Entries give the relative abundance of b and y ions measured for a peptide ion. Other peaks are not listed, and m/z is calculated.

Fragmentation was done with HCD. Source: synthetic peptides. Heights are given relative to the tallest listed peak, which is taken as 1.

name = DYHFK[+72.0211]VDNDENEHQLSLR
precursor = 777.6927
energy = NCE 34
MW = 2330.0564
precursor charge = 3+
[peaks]
175.119 | 0.360 = y1,
279.098 | 0.010 = b2,
288.203 | 0.097 = y2,
375.235 | 0.406 = y3,
377.222 | 0.241 = y6^2+,
382.174 | 0.023 = b5^2+,
416.156 | 1.000 = b3,
441.743 | 0.019 = y7^2+,
488.319 | 0.514 = y4,
498.765 | 0.092 = y8^2+,
563.225 | 0.211 = b4,
563.286 | 0.090 = y9^2+,
603.757 | 0.032 = b9^2+,
616.378 | 0.697 = y5,
620.799 | 0.052 = y10^2+,
677.821 | 0.108 = y11^2+,
735.334 | 0.200 = y12^2+,
753.437 | 0.591 = y6,
763.341 | 0.338 = b5,
784.869 | 0.139 = y13^2+,
858.350 | 0.025 = b13^2+,
862.409 | 0.148 = b6,
882.479 | 0.201 = y7,
884.927 | 0.117 = y14^2+,
922.380 | 0.030 = b14^2+,
958.461 | 0.130 = y15^2+,
977.436 | 0.107 = b7,
996.522 | 0.276 = y8,
1091.479 | 0.039 = b8,
1125.565 | 0.120 = y9,
1206.506 | 0.093 = b9,
1240.592 | 0.085 = y10,
1335.549 | 0.052 = b10,
1354.635 | 0.090 = y11,
1449.592 | 0.027 = b11,
1469.661 | 0.192 = y12,
1568.730 | 0.124 = y13,
1578.634 | 0.053 = b12,
1768.846 | 0.018 = y14

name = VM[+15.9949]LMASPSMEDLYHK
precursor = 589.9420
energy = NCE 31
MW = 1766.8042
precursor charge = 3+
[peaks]
147.113 | 0.456 = y1,
224.121 | 0.090 = y3^2+,
247.111 | 1.000 = b2,
280.663 | 0.103 = y4^2+,
284.172 | 0.604 = y2,
360.195 | 0.595 = b3,
447.235 | 0.329 = y3,
468.218 | 0.253 = y7^2+,
491.236 | 0.099 = b4,
511.734 | 0.054 = y8^2+,
560.261 | 0.809 = y9^2+,
560.319 | 0.314 = y4,
562.273 | 0.363 = b5,
603.777 | 0.117 = y10^2+,
649.305 | 0.288 = b6,
675.346 | 0.410 = y5,
704.815 | 0.088 = y12^2+,
746.358 | 0.026 = b7,
804.389 | 0.329 = y6,
811.357 | 0.038 = b14^2+,
833.390 | 0.081 = b8,
935.429 | 0.400 = y7,
964.430 | 0.016 = b9,
1022.461 | 0.172 = y8,
1119.514 | 0.316 = y9,
1206.546 | 0.125 = y10,
1277.583 | 0.282 = y11,
1408.624 | 0.080 = y12,
1521.708 | 0.030 = y13

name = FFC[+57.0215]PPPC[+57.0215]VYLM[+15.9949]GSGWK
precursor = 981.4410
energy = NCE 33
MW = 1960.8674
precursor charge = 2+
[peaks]
147.113 | 0.573 = y1,
295.144 | 1.000 = b2,
390.214 | 0.232 = y3,
534.267 | 0.320 = y5,
681.302 | 0.335 = y6,
957.450 | 0.480 = y8